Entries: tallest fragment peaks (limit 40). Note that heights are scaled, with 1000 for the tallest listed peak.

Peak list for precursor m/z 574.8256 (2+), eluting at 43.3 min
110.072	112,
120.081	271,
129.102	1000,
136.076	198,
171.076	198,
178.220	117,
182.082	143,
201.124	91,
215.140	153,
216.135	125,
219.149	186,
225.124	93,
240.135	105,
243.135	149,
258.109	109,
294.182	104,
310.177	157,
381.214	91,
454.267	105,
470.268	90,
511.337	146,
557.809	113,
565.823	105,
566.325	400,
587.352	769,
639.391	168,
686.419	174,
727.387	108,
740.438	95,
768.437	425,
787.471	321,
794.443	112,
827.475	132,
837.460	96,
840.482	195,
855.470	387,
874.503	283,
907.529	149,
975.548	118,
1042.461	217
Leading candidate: RQLIQESKF
Confidence: firm
Modified residues: none
Chemical formula: C51H85N15O15
Theoretical neutral mass: 1147.6350 Da
Error: +1.5 ppm
Intensity explained: 25%
Bonds covered: 4 of 8
From protein: Protein Red (IK, Q13123)
Protein's organism: Homo sapiens
Identified fragments: 294.182 (y2), 381.214 (y3), 511.337 (b4), 639.391 (b5), 768.437 (b6), 855.470 (b7), 837.460 (b7-H2O), 740.438 (a6), 827.475 (a7), 565.823 (prec-H2O²⁺), 120.081 (F immonium)

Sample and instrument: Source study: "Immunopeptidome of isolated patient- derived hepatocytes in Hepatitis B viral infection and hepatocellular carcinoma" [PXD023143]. Sample: Homo sapiens. The sample: extract: HLA-I bound peptides (immunoprecipitation). Protease: none. The spectra come from Orbitrap Fusion Lumos, and fragmentation was by HCD.